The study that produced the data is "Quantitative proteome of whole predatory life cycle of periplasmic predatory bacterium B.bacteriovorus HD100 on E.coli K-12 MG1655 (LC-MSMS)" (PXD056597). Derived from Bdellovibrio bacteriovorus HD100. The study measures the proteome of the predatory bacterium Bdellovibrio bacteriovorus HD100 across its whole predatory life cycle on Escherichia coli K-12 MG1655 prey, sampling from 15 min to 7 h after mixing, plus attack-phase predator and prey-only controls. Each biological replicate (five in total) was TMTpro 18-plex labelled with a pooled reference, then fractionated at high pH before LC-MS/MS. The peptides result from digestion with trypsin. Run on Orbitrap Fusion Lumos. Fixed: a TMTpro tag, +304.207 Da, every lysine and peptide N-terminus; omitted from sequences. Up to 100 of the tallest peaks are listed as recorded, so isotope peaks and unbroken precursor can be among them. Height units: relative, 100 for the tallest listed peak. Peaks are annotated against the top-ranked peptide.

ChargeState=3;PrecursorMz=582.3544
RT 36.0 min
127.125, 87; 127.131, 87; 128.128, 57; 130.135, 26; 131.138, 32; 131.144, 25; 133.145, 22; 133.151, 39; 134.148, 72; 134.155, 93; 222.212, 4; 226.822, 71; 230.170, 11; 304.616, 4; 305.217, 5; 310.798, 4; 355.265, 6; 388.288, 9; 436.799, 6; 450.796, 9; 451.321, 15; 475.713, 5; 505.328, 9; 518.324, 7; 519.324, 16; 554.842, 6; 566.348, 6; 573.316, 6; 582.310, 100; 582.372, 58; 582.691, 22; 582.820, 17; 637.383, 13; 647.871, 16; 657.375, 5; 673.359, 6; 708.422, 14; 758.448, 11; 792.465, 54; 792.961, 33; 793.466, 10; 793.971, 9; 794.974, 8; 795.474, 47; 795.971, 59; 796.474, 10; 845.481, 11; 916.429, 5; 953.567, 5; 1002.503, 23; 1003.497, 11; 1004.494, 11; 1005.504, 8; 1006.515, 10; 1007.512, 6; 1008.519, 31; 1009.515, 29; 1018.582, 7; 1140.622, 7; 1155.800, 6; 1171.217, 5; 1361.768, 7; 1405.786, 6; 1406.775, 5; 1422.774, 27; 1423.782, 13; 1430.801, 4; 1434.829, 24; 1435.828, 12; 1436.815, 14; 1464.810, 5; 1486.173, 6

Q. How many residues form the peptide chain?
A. Number of residues: 7.

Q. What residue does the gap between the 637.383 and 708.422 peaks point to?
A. Delta = 71.039; match: alanine (A) (residue mass 71.037).

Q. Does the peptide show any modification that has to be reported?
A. No, none to report.

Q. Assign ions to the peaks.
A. 451.321 = y1 +K, 566.348 = y2 +D, 637.383 = y3 +A, 708.422 = y4 +A, 845.481 = y5 +H, 450.796 = b2++ +KY, 519.324 = b3++ +H, 554.842 = b4++ +A, 647.871 = b6++ +AD, 305.217 = whole tag, 127.125 = reporter, 127.131 = reporter, 128.128 = reporter, 130.135 = reporter, 131.138 = reporter, 131.144 = reporter, 133.145 = reporter, 133.151 = reporter, 134.148 = reporter, 134.155 = reporter

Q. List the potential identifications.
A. KYHAADK - 0.99

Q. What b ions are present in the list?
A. b2, b3, b4 and b6.

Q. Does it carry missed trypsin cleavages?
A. 1 (after K1).